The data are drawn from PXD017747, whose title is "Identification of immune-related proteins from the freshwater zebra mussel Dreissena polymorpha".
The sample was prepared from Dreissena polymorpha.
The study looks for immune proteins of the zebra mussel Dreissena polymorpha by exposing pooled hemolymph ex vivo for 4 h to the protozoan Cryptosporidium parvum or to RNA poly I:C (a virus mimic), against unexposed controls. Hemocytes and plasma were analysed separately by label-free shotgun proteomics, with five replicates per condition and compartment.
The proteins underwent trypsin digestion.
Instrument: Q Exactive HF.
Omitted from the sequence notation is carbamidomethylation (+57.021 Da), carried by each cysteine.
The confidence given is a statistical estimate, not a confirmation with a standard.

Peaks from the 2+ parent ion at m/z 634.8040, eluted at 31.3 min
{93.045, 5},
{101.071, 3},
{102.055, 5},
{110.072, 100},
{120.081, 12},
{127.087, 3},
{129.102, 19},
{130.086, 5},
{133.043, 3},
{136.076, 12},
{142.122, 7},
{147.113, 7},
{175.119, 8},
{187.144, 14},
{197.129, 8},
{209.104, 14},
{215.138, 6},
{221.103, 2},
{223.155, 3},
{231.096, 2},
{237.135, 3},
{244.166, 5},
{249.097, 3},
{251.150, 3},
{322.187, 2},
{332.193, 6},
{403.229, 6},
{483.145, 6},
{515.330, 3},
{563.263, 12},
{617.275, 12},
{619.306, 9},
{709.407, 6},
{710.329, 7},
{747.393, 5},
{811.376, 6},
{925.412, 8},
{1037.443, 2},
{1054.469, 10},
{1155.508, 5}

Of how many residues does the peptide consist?
It has 11 residues.

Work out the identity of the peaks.
- y1+, 147.113
- y3+, 332.193
- y4+, 403.229
- y5+, 563.263
- y6+, 710.329
- y7+, 811.376
- y8+, 925.412
- y9+, 1054.469
- y10+, 1155.508
- b2+, 215.138
- y1-H2O+, 129.102
- y1-NH3+, 130.086
- y9-NH3+, 1037.443
- b2-H2O+, 197.129
- a2+, 187.144
- Q immonium, 101.071
- E immonium, 102.055
- F immonium, 120.081
- C(cam) immonium, 133.043

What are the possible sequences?
ITENTFCAGQK, probability 0.99

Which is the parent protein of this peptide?
Peptidase S1 domain-containing protein (DPMN_122552, A0A9D4JUA7), residues 123 to 133.